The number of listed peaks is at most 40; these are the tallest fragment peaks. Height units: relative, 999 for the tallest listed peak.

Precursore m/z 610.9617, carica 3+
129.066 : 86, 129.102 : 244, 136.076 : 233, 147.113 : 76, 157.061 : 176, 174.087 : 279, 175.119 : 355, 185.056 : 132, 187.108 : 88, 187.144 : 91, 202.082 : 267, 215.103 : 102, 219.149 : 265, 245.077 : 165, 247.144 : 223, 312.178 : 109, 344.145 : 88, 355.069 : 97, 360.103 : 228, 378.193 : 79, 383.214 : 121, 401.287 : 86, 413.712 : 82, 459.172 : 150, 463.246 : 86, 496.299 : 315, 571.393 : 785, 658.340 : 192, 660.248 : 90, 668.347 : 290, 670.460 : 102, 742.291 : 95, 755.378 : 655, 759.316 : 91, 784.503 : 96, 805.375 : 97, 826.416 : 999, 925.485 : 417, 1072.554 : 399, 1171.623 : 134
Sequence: NSDEDVVFVASGDLAHR (99%)
Mods: none | Elemental formula: C77H119N23O29 | Mass error: +4.8 ppm | Matched intensity: 73% | Backbone bonds with an ion: 11 of 16 | Protein: AMMECR1 domain protein (Cthe_1168, A3DEM1) | Position in protein: 172-188 | Organism: Acetivibrio thermocellus | Observed mass: 1829.863 Da | Residues whose order the peaks leave open: N1-S2, D3-V6, G12-D13
Peaks accounted for:
129.066 : 86 <unknown>, 129.102 : 244 <unknown>, 136.076 : 233 <unknown>, 147.113 : 76 <unknown>, 157.061 : 176 <unknown>, 174.087 : 279 <a2+>, 175.119 : 355 <y1+>, 185.056 : 132 <b2-NH3+>, 187.108 : 88 <int(DV-CO)>, 187.144 : 91 <unknown>, 202.082 : 267 <b2+>, 215.103 : 102 <int(DV)>, 219.149 : 265 <int(VF-CO)>, 245.077 : 165 <int(DE)>, 247.144 : 223 <int(VF)>, 312.178 : 109 <y2+>, 344.145 : 88 <int(EDV)>, 355.069 : 97 <unknown>, 360.103 : 228 <int(DED)>, 378.193 : 79 <y7++>, 383.214 : 121 <y3+>, 401.287 : 86 <unknown>, 413.712 : 82 <y8++>, 459.172 : 150 <int(DEDV)>, 463.246 : 86 <y9++>, 496.299 : 315 <y4+>, 571.393 : 785 <unknown>, 658.340 : 192 <unknown>, 660.248 : 90 <b6+>, 668.347 : 290 <y6+>, 670.460 : 102 <unknown>, 742.291 : 95 <b7-NH3+>, 755.378 : 655 <y7+>, 759.316 : 91 <b7+>, 784.503 : 96 <unknown>, 805.375 : 97 <unknown>, 826.416 : 999 <y8+>, 925.485 : 417 <y9+>, 1072.554 : 399 <y10+>, 1171.623 : 134 <y11+>
Likely co-fragmented peptide: KTLDEAM(+15.99)AGDNVGLLLR (3+), giving 401.287 = y3+, 571.393 = y5+, 658.340 = b6+, 670.460 = y6+, 784.503 = y7+, 805.375 = b7+

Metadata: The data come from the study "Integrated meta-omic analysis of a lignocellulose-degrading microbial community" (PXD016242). Peptides were generated by digestion with trypsin. Acquisition: HCD on Q Exactive.